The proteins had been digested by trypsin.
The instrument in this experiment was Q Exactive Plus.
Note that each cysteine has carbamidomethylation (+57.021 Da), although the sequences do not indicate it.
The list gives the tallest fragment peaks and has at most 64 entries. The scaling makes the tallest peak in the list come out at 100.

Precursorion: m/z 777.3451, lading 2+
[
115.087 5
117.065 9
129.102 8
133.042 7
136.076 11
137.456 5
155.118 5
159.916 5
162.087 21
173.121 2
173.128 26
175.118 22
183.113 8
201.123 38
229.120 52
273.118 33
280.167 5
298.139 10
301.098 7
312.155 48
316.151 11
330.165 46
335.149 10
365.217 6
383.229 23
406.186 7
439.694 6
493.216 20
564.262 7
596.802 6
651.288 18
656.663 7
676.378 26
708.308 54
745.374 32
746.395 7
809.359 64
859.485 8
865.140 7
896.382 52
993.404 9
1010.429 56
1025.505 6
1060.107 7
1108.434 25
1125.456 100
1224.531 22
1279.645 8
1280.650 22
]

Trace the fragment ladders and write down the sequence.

Taking the precursor at m/z 777.3451 with its charge of 2+, we get a neutral mass of 1552.676 Da.

Beginning at water plus a proton (19.018), read the y ions from the C-terminus:
y1 175.118: +156.100 = R
y2 335.149: +160.031 = C(+57.02)
y3 406.186: +71.037 = A
y4 493.216: +87.030 = S
y5 564.262: +71.046 = A
y6 651.288: +87.026 = S
y7 708.308: +57.020 = G
y8 809.359: +101.051 = T
y9 896.382: +87.023 = S
y10 1010.429: +114.047 = N
y11 1125.456: +115.027 = D
y12 1224.531: +99.075 = V
Remainder from the last y ion to MH+: 329.15 = an open gap

b fragments, read from the N-terminus, starting with one proton (1.007):
b2 229.120: +228.113 = possibly D + L/I, or E + V, or M + P
b3 330.165: +101.045 = T

What the steps support is <228.113>TVDNSTGSASACR; they leave the rest open.

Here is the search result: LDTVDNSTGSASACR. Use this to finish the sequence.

- LD: calculated 228.111, observed 228.113
The peptide's calculated mass is 1552.679 Da.

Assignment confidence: 99%
Annotation: 133.042 (Imm-C(cam)); 175.118 (y1); 201.123 (a2); 229.120 (b2); 298.139 (internal-DTV-H2O); 312.155 (b3-H2O); 316.151 (internal-DTV); 330.165 (b3); 335.149 (y2); 406.186 (y3); 439.694 (y9-H2O²⁺); 493.216 (y4); 564.262 (y5); 651.288 (y6); 708.308 (y7); 809.359 (y8); 896.382 (y9); 993.404 (y10-NH3); 1010.429 (y10); 1108.434 (y11-NH3); 1125.456 (y11); 1224.531 (y12)